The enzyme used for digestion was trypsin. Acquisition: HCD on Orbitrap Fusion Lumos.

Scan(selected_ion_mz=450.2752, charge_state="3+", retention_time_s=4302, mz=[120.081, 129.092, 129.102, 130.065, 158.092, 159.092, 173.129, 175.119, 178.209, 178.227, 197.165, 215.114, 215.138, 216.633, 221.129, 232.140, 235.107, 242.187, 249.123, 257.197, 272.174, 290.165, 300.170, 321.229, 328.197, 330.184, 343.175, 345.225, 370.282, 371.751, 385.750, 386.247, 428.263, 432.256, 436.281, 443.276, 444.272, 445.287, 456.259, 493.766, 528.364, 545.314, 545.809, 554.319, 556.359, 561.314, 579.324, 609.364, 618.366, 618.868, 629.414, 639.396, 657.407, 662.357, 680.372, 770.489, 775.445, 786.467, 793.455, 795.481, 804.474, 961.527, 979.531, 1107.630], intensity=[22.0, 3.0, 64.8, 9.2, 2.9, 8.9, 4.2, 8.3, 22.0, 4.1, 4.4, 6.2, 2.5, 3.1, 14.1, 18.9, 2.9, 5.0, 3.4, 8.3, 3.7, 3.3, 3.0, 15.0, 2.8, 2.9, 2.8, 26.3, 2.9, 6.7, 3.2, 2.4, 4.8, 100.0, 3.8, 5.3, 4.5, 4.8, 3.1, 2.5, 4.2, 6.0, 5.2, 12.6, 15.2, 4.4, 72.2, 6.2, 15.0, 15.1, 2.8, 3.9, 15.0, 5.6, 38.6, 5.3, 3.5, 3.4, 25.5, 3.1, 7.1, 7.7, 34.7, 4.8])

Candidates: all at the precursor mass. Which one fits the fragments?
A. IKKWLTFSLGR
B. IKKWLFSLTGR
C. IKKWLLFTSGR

The answer is A, IKKWLTFSLGR.

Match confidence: near certain, 99%
Fragment matches:
m/z 175.12: y1+
m/z 232.14: y2+
m/z 345.23: y3+
m/z 432.26: y4+
m/z 216.63: y4++
m/z 579.32: y5+
m/z 290.17: y5++
m/z 680.37: y6+
m/z 793.46: y7+
m/z 979.53: y8+
m/z 1107.63: y9+
m/z 554.32: y9++
m/z 618.37: y10++
m/z 242.19: b2+
m/z 370.28: b3+
m/z 556.36: b4+
m/z 770.49: b6+
m/z 385.75: b6++
m/z 158.09: y1-NH3+
m/z 215.11: y2-NH3+
m/z 328.20: y3-NH3+
m/z 561.31: y5-H2O+
m/z 662.36: y6-H2O+
m/z 775.45: y7-H2O+
m/z 961.53: y8-H2O+
m/z 545.31: y9-H2O++
m/z 545.81: y9-NH3++
m/z 609.36: y10-H2O++
m/z 528.36: a4+
m/z 444.27: p-H2O+++
m/z 215.14: internal LT
m/z 221.13: internal TF-CO
m/z 235.11: internal FS
m/z 249.12: internal TF
m/z 257.20: internal KK
m/z 272.17: internal WL-CO
m/z 300.17: internal WL
m/z 428.26: internal KWL
m/z 443.28: internal KKW
m/z 120.08: immonium F
m/z 159.09: immonium W
m/z 618.87: y10++ isotope